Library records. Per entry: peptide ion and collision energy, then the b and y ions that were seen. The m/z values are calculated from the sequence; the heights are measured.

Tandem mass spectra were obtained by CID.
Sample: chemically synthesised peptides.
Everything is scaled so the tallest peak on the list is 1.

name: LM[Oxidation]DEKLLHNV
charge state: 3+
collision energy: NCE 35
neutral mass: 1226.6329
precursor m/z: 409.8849
376.154|1.00 "b_3"
426.751|0.74 "y_7^2"
557.782|0.65 "y_9^2"
555.784|0.53 "b_9^2"
484.264|0.49 "y_8^2"
498.763|0.30 "b_8^2"
298.182|0.19 "y_5^2"
482.272|0.19 "y_4"
369.188|0.16 "y_3"
595.356|0.16 "y_5"
261.127|0.14 "b_2"
373.691|0.14 "b_6^2"
232.129|0.12 "y_2"
362.229|0.12 "y_6^2"
505.196|0.07 "b_4"
633.291|0.07 "b_5"
185.098|0.05 "y_3^2"
317.149|0.05 "b_5^2"
END

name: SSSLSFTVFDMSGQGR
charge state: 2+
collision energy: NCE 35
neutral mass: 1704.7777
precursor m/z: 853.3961
897.388|1.00 "y_8"
1097.504|0.47 "y_10"
750.320|0.41 "y_7"
996.457|0.30 "y_9"
504.252|0.25 "y_5"
1244.573|0.23 "y_11"
417.220|0.19 "y_4"
635.293|0.17 "y_6"
1331.605|0.17 "y_12"
809.404|0.15 "b_8"
1071.499|0.11 "b_10"
766.364|0.09 "y_14^2"
1202.540|0.09 "b_11"
1289.572|0.09 "b_12"
1474.652|0.09 "b_14"
956.472|0.07 "b_9"
710.336|0.06 "b_7"
609.288|0.05 "b_6"
360.199|0.04 "y_3"
722.848|0.04 "y_13^2"
549.256|0.03 "y_10^2"
1531.721|0.03 "y_14"
462.219|0.02 "b_5"
666.306|0.02 "y_12^2"
1346.593|0.02 "b_13"
375.187|0.01 "b_4"
622.790|0.01 "y_11^2"
END

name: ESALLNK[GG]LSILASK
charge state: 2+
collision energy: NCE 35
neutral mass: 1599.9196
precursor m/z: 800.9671
1087.647|1.00 "y_9"
618.382|0.72 "y_6"
731.466|0.65 "y_7"
1200.731|0.53 "y_10"
657.411|0.43 "y_11^2"
418.266|0.40 "y_4"
973.604|0.38 "y_8"
600.869|0.26 "y_10^2"
692.930|0.25 "y_12^2"
1183.668|0.23 "b_10"
305.182|0.22 "y_3"
983.552|0.22 "b_8"
531.350|0.18 "y_5"
1296.752|0.16 "b_11"
1070.584|0.15 "b_9"
736.446|0.13 "y_13^2"
870.468|0.13 "b_7"
1367.789|0.13 "b_12"
544.327|0.09 "y_9^2"
288.119|0.08 "b_3"
514.287|0.07 "b_5"
1454.821|0.07 "b_13"
234.145|0.06 "y_2"
401.203|0.06 "b_4"
628.330|0.06 "b_6"
1313.815|0.05 "y_11"
648.880|0.04 "b_11^2"
684.398|0.04 "b_12^2"
727.914|0.04 "b_13^2"
592.338|0.03 "b_10^2"
487.306|0.02 "y_8^2"
535.796|0.01 "b_9^2"
1384.852|0.01 "y_12"
END

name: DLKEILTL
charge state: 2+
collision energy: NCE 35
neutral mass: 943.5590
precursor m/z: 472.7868
712.424|1.00 "b_6"
813.472|0.95 "b_7"
233.150|0.73 "y_2"
407.239|0.67 "b_7^2"
599.340|0.54 "b_5"
716.455|0.54 "y_6"
346.234|0.42 "y_3"
358.731|0.34 "y_6^2"
229.118|0.19 "b_2"
357.213|0.13 "b_3"
459.318|0.07 "y_4"
588.360|0.07 "y_5"
486.256|0.06 "b_4"
415.273|0.04 "y_7^2"
END

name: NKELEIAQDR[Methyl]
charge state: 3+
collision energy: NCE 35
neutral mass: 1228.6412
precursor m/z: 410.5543
399.721|1.00 "b_7^2"
432.220|0.82 "y_3"
503.257|0.62 "y_4"
614.314|0.57 "b_5"
308.674|0.45 "y_5^2"
364.203|0.39 "b_6^2"
252.132|0.36 "y_4^2"
307.661|0.22 "b_5^2"
727.398|0.22 "b_6"
304.162|0.15 "y_2"
463.751|0.13 "b_8^2"
616.341|0.13 "y_5"
485.272|0.10 "b_4"
373.196|0.09 "y_6^2"
216.614|0.08 "y_3^2"
243.145|0.08 "b_2"
558.306|0.08 "y_9^2"
521.264|0.06 "b_9^2"
189.135|0.04 "y_1"
372.188|0.04 "b_3"
494.259|0.04 "y_8^2"
798.436|0.04 "b_7"
429.738|0.01 "y_7^2"
END

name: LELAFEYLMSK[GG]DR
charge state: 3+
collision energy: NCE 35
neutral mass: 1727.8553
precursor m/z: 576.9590
743.872|1.00 "y_11^2"
651.811|0.33 "y_9^2"
243.134|0.29 "b_2"
619.316|0.25 "y_4"
687.330|0.23 "y_10^2"
750.356|0.18 "y_5"
808.393|0.16 "y_12^2"
532.284|0.10 "y_3"
866.429|0.10 "b_7"
513.755|0.09 "y_7^2"
979.513|0.08 "b_8"
356.218|0.07 "b_3"
290.146|0.06 "y_2"
427.255|0.06 "b_4"
863.440|0.06 "y_6"
375.682|0.05 "y_5^2"
703.366|0.05 "b_6"
432.224|0.04 "y_6^2"
777.879|0.04 "b_12^2"
175.119|0.02 "y_1"
310.162|0.02 "y_4^2"
720.366|0.02 "b_11^2"
1026.504|0.02 "y_7"
END

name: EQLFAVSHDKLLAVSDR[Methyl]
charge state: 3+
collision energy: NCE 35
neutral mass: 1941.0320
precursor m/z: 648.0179
561.299|1.00 "y_5"
712.896|0.71 "y_13^2"
786.431|0.68 "y_14^2"
627.844|0.66 "y_11^2"
842.973|0.63 "y_15^2"
490.262|0.51 "y_4"
674.383|0.49 "y_6"
677.378|0.35 "y_12^2"
691.377|0.29 "b_12^2"
391.194|0.23 "y_3"
634.835|0.22 "b_11^2"
787.467|0.22 "y_7"
877.460|0.18 "b_16^2"
776.430|0.14 "b_14^2"
726.896|0.13 "b_13^2"
337.695|0.09 "y_6^2"
458.285|0.09 "y_8^2"
584.328|0.09 "y_10^2"
515.798|0.08 "y_9^2"
578.293|0.08 "b_10^2"
688.366|0.07 "b_6"
258.108|0.06 "b_2"
589.298|0.06 "b_5"
371.193|0.05 "b_3"
304.162|0.04 "y_2"
189.135|0.03 "y_1"
394.237|0.03 "y_7^2"
514.246|0.03 "b_9^2"
518.261|0.03 "b_4"
915.562|0.03 "y_8"
1027.484|0.03 "b_9"
775.398|0.02 "b_7"
907.002|0.02 "y_16^2"
912.457|0.02 "b_8"
1155.579|0.02 "b_10"
281.153|0.01 "y_5^2"
456.732|0.01 "b_8^2"
1030.589|0.01 "y_9"
END

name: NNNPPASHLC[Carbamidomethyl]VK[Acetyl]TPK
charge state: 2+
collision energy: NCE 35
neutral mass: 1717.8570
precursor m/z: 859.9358
688.871|1.00 "y_12^2"
1376.735|0.21 "y_12"
745.893|0.19 "y_13^2"
1279.683|0.13 "y_11"
1111.593|0.09 "y_9"
774.418|0.07 "y_6"
1024.561|0.07 "y_8"
1475.706|0.07 "b_13"
1374.658|0.06 "b_12"
802.914|0.05 "y_14^2"
832.370|0.04 "b_8"
887.502|0.04 "y_7"
1204.553|0.04 "b_11"
343.136|0.03 "b_3"
345.213|0.03 "y_3"
515.319|0.03 "y_4"
614.387|0.03 "y_5"
640.345|0.03 "y_11^2"
695.311|0.03 "b_7"
945.454|0.03 "b_9"
608.279|0.02 "b_6"
738.357|0.02 "b_13^2"
1105.484|0.02 "b_10"
1182.630|0.02 "y_10"
244.166|0.01 "y_2"
440.189|0.01 "b_4"
444.255|0.01 "y_7^2"
556.300|0.01 "y_9^2"
687.833|0.01 "b_12^2"
786.883|0.01 "b_14^2"
END

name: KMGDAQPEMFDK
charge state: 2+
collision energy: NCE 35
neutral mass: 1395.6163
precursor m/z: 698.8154
766.344|1.00 "y_6"
1268.529|0.63 "y_11"
965.440|0.56 "y_8"
1137.488|0.54 "y_10"
631.287|0.53 "b_6"
1250.518|0.32 "b_11"
540.249|0.27 "y_4"
432.191|0.24 "b_4"
857.382|0.20 "b_8"
988.423|0.19 "b_9"
1135.491|0.19 "b_10"
409.208|0.15 "y_3"
634.768|0.12 "y_11^2"
503.228|0.11 "b_5"
262.140|0.09 "y_2"
1080.467|0.08 "y_9"
894.403|0.07 "y_7"
669.291|0.05 "y_5"
260.143|0.04 "b_2"
569.248|0.04 "y_10^2"
383.676|0.03 "y_6^2"
568.249|0.03 "b_10^2"
625.763|0.03 "b_11^2"
429.195|0.02 "b_8^2"
483.223|0.02 "y_8^2"
317.164|0.01 "b_3"
447.705|0.01 "y_7^2"
494.715|0.01 "b_9^2"
728.340|0.01 "b_7"
END

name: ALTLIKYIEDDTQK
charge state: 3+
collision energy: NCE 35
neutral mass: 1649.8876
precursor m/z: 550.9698
733.891|1.00 "y_12^2"
735.316|0.43 "y_6"
626.825|0.32 "y_10^2"
683.367|0.20 "y_11^2"
606.273|0.09 "y_5"
570.283|0.07 "y_9^2"
185.128|0.06 "b_2"
523.318|0.06 "b_9^2"
458.797|0.05 "b_8^2"
376.219|0.03 "y_3"
424.703|0.03 "y_7^2"
491.246|0.03 "y_4"
506.235|0.03 "y_8^2"
803.503|0.03 "b_7"
286.176|0.02 "b_3"
368.161|0.02 "y_6^2"
399.260|0.02 "b_4"
512.344|0.02 "b_5"
580.832|0.02 "b_10^2"
916.587|0.01 "b_8"
END